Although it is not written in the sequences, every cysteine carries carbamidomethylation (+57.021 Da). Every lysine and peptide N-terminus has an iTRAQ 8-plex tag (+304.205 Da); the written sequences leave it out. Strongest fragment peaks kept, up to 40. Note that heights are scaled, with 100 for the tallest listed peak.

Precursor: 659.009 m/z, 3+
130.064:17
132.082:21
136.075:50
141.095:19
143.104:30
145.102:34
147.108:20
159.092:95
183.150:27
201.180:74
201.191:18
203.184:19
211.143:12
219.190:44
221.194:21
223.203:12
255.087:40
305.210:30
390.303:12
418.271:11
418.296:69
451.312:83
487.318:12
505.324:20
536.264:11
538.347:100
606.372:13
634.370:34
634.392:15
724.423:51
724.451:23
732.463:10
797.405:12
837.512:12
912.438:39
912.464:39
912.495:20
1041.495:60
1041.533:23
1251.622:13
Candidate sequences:
1. ISEYDEPLWSK [99%]
Calculated monoisotopic mass: 1974.0560 Da
Explained intensity: 59%
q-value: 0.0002
Measured neutral mass: 1974.005 Da
Annotation:
mz,ion
136.075,Imm-Y
159.092,Imm-W
183.150,int. PL-CO
211.143,int. PL
305.210,whole tag
390.303,a1
418.296,b1
451.312,y1
487.318,b2-H2O
505.324,b2
538.347,y2
606.372,a3
634.370,b3
724.423,y3
797.405,b4
837.512,y4
912.464,b5
1041.495,b6
1251.622,b8

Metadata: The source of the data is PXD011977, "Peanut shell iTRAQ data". Organism(s): Arachis hypogaea. The sample: run type: fraction series; material: shell; extract: high-pH reversed-phase peptide fraction; itraq channels: mixed treatment conditions. The protease used was trypsin. The experiment used TripleTOF 5600 as its mass spectrometer.